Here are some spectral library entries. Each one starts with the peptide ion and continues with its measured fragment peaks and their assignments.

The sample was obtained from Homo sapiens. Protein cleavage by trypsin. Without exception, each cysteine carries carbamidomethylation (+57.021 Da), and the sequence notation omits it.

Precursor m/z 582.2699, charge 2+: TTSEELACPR
104.966, 5%
231.165, 5%
252.516, 4%
253.083, 6%
272.115, 4%
272.123, 5% <b3-H2O>
272.171, 12% <y2>
322.102, 4%
324.169, 4%
333.191, 5%
346.129, 9%
347.120, 4%
355.165, 8%
356.147, 6%
357.139, 9%
361.864, 6%
379.443, 8%
401.225, 3%
402.202, 4%
412.217, 7%
420.180, 4%
429.165, 4%
429.178, 6%
431.137, 5%
432.199, 38% <y3>
434.968, 4%
435.715, 5%
438.231, 4%
442.232, 5%
443.228, 4%
445.169, 4%
447.165, 5%
447.175, 5%
452.179, 4%
469.202, 5%
471.247, 6%
472.220, 5% <y8-H2O(2+)>
484.207, 4%
486.180, 6%
486.207, 13% <y4-NH3>
488.217, 4%
498.296, 3%
503.239, 100% <y4>
504.232, 10%
505.249, 4%
505.260, 4%
513.734, 7%
521.918, 5%
524.255, 4%
525.213, 4%
525.238, 4%
530.214, 4% <b5-H2O>
531.258, 14%
531.271, 3%
531.744, 6% <y9(2+)>
540.293, 4%
540.315, 4%
541.650, 9%
548.230, 4%
550.182, 4%
550.319, 5%
551.248, 11%
555.252, 4%
555.750, 6%
555.765, 4%
559.206, 4%
564.216, 5%
564.255, 9%
572.764, 13%
574.771, 5%
588.343, 5%
608.263, 4%
616.323, 91% <y5>
618.306, 4%
628.443, 4%
643.290, 4% <b6-H2O>
644.286, 12%
646.335, 6%
663.308, 3%
669.301, 5%
691.370, 5%
700.341, 5%
703.337, 4%
703.475, 4%
727.361, 4% <y6-H2O>
745.363, 87% <y6>
760.528, 4%
761.367, 4%
773.340, 4%
825.464, 3%
826.421, 4%
837.440, 5%
874.403, 40% <y7>
913.402, 6%
943.427, 5% <y8-H2O>
961.411, 9%
961.441, 60% <y8>
961.956, 3%
963.463, 3%
964.448, 8%
Certainty: 0.99